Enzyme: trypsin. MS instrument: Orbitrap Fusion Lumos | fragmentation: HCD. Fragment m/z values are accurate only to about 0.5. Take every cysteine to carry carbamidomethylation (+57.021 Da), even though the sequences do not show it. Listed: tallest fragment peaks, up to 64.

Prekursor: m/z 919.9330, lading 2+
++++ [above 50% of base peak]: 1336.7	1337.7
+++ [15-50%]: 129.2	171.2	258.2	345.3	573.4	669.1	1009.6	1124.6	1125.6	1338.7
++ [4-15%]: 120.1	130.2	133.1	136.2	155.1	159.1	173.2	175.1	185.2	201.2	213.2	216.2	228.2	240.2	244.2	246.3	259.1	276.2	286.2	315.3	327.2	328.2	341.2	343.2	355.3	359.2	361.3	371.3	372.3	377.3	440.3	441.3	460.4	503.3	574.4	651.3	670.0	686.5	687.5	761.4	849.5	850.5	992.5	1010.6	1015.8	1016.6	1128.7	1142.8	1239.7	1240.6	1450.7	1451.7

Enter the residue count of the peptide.
It has 16 residues.

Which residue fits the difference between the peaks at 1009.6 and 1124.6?
It works out to 115.0, which fits aspartate (D) (residue mass 115.0).

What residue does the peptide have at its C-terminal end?
The residue is arginine (R).

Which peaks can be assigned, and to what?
[(175.1, "y1"), (246.3, "y2"), (345.3, "y3"), (460.4, "y4"), (573.4, "y5"), (686.5, "y6"), (849.5, "y7"), (1009.6, "y8"), (1124.6, "y9"), (1239.7, "y10"), (1336.7, "y11"), (669.1, "y11^2+"), (1450.7, "y12"), (276.2, "b3"), (503.3, "b5"), (228.2, "y2-18"), (327.2, "y3-18"), (328.2, "y3-17"), (992.5, "y8-17"), (171.2, "b2-18"), (258.2, "b3-18"), (371.3, "b4-18"), (361.3, "a4"), (136.2, "immonium Y"), (574.4, "y5 13C"), (850.5, "y7 13C"), (1010.6, "y8 13C"), (1125.6, "y9 13C"), (1240.6, "y10 13C"), (1337.7, "y11 13C"), (1451.7, "y12 13C")]

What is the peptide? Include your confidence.
* TSSLNPDDCYILDVAR, confident

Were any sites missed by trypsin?
It has none.